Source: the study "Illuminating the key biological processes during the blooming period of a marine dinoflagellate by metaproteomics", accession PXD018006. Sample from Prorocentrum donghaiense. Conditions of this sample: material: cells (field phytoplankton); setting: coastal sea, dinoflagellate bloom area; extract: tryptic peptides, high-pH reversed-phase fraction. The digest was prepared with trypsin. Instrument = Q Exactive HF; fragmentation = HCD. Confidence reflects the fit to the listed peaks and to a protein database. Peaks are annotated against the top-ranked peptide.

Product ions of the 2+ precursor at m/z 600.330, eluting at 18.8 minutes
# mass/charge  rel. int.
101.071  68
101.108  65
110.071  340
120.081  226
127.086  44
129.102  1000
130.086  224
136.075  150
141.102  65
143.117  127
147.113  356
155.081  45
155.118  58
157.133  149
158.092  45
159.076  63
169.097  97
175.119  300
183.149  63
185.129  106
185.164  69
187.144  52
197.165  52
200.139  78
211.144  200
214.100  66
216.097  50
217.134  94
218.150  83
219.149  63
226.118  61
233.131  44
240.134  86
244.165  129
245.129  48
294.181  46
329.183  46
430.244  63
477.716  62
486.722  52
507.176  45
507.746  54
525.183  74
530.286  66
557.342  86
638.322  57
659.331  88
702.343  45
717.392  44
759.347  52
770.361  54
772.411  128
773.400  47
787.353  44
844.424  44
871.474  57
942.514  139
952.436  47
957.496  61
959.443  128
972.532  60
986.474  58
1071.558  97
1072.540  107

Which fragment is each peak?
175.119: y1 +R | 530.286: y4 +HFA | 659.331: y5 +E | 772.411: y6 +I | 871.474: y7 +V | 942.514: y8 +A | 1071.558: y9 +E | 329.183: b3 +KEA | 158.092: y1-NH3 | 240.134: b2-H2O | 101.108: a1 | 110.071: imm. H | 120.081: imm. F

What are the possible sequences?
KEAVIEHFAR (0.99)